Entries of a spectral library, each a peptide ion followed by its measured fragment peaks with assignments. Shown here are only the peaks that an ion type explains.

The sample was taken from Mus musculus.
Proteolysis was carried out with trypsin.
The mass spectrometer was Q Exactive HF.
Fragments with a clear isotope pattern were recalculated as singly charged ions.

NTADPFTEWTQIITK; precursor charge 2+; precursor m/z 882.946
147.113(26) y1
159.091(12) immonium W
188.103(146) a2
197.128(41) internal IT-H2O
198.087(26) b2-H2O
199.071(17) b2-NH3
214.155(74) internal QI-CO
215.139(11) internal IT
216.098(357) b2
217.133(43) internal PF-CO
230.113(14) internal TQ
242.150(17) internal QI
245.128(37) internal PF
248.160(88) y2
269.124(37) b3-H2O
270.108(46) b3-NH3
287.135(46) b3
288.119(37) internal TAD
328.167(13) internal PFT-H2O
346.175(15) internal PFT
361.244(66) y3
384.151(121) b4-H2O
385.135(99) b4-NH3
402.162(140) b4
474.327(16) y4
475.218(28) internal PFTE
703.433(60) y6
889.515(130) y7
1018.558(113) y8
1119.614(74) y9
1266.677(24) y10
1345.714(90) y11-H2O
1363.725(999) y11
1478.753(198) y12
1549.788(110) y13
Confidence: 0.99

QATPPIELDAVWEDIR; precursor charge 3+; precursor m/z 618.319
143.118(26) internal AV-CO
159.092(98) immonium W
171.113(12) internal AV
175.119(110) y1
187.071(25) internal DA
200.103(12) b2
201.124(29) internal LD-CO
215.139(39) internal IE-CO
225.123(16) internal IE-H2O
229.118(98) internal LD
243.134(29) internal IE
283.141(29) b3-H2O
284.124(23) b3-NH3
286.155(26) internal VW
288.203(532) y2
308.197(115) internal PPI
340.150(65) internal ELD-H2O
358.161(63) internal ELD
403.231(63) y3
431.155(12) internal WED
437.240(138) internal PPIE
495.256(81) b5
532.273(130) y4
550.324(24) internal PPIEL
590.329(46) b6-H2O
608.340(195) b6
665.351(127) internal PPIELD
701.325(69) y5-NH3
718.353(999) y5
737.383(393) b7
776.903(27) y13^2
817.420(281) y6
888.458(167) y7
1003.483(241) y8
1018.519(19) b10-H2O
1036.529(48) b10
1116.570(56) y9
1245.610(11) y10
Confidence: 0.99